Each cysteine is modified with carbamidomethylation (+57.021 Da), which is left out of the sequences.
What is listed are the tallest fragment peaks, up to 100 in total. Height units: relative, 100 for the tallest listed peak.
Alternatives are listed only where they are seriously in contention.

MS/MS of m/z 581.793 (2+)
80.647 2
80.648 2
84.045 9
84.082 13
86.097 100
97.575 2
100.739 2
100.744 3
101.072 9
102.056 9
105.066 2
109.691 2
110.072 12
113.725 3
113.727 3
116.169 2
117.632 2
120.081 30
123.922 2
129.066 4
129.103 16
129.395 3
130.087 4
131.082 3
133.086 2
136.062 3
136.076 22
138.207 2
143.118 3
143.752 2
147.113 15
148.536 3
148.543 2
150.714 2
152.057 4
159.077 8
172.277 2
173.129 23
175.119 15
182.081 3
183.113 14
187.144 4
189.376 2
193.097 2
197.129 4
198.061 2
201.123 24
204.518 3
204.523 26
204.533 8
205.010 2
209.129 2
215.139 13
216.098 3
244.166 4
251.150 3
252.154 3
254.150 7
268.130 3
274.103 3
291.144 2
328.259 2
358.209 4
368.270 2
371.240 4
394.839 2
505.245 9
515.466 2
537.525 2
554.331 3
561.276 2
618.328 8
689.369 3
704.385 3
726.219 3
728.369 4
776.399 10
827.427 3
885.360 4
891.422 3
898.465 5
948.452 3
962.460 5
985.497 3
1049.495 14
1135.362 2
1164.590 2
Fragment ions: 147.11 = y1; 244.17 = y2; 358.21 = y3; 505.25 = y4; 618.33 = y5; 689.37 = y6; 776.40 = y7; 891.42 = y8; 962.46 = y9; 1049.50 = y10; 201.12 = b2; 129.10 = y1-H2O; 130.09 = y1-NH3; 554.33 = y5-CH4SO; 827.43 = y8-CH4SO; 898.47 = y9-CH4SO; 985.50 = y10-CH4SO; 183.11 = b2-H2O; 254.15 = b3-H2O; 173.13 = a2; 131.08 = int(SA-CO); 159.08 = int(SA); 274.10 = int(SAD); 84.08 = imm. K-NH3; 86.10 = imm. L/I
Candidate peptides:
  ISADSAIM[Oxidation]NPK, 99%
Mods: oxidation on M8; Elemental formula: C48H83N13O18S; Calculated mass: 1161.5700 Da; Backbone bonds with an ion: 10 of 10; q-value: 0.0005; Observed mass: 1161.571 Da

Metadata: Digestion enzyme: trypsin. Spectrometer: Q Exactive.